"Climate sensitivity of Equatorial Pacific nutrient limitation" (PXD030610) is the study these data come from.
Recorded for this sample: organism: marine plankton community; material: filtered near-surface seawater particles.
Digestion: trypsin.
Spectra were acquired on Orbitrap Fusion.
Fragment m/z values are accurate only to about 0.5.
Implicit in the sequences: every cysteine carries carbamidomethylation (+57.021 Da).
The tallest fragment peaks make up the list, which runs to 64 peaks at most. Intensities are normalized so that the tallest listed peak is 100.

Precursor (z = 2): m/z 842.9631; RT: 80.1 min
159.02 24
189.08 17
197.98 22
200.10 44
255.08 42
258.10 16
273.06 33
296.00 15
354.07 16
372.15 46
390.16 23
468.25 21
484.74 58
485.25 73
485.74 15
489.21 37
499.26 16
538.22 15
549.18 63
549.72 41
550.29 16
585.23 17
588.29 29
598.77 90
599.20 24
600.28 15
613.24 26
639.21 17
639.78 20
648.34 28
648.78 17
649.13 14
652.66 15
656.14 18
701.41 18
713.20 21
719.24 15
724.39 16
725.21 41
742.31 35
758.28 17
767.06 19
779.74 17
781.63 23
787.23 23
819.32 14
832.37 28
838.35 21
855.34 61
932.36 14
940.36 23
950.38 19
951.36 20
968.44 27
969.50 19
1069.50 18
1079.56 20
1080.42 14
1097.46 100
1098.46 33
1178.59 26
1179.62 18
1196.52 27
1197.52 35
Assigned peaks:
- 189.08: y2
- 200.10: b2
- 258.10: y3-18
- 372.15: y5-18
- 390.16: y5
- 468.25: b5-17
- 485.25: b5
- 489.21: y6
- 585.23: a6
- 588.29: y7
- 613.24: b6
- 724.39: b7-18
- 725.21: b7-17
- 742.31: b7
- 838.35: b8-17
- 855.34: b8
- 950.38: b9-18
- 951.36: b9-17
- 968.44: b9
- 969.50: b9 iso1
- 1069.50: a10
- 1079.56: b10-18
- 1080.42: b10-18 iso1
- 1097.46: b10
- 1098.46: b10 iso1
- 1178.59: b11-18
- 1179.62: b11-18 iso1
- 1196.52: b11
Candidate: QAAITQEILEVVGGSAV
Match probability: 99%
Alternatives: none in contention
Mods: none; Chemical formula: C73H125N19O26; Theoretical neutral mass: 1683.9043 Da; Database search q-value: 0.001; Precursor neutral mass: 1683.912 Da; Stretches of unproven order: Q1-A2, A3-T5, G13-S15, A16-V17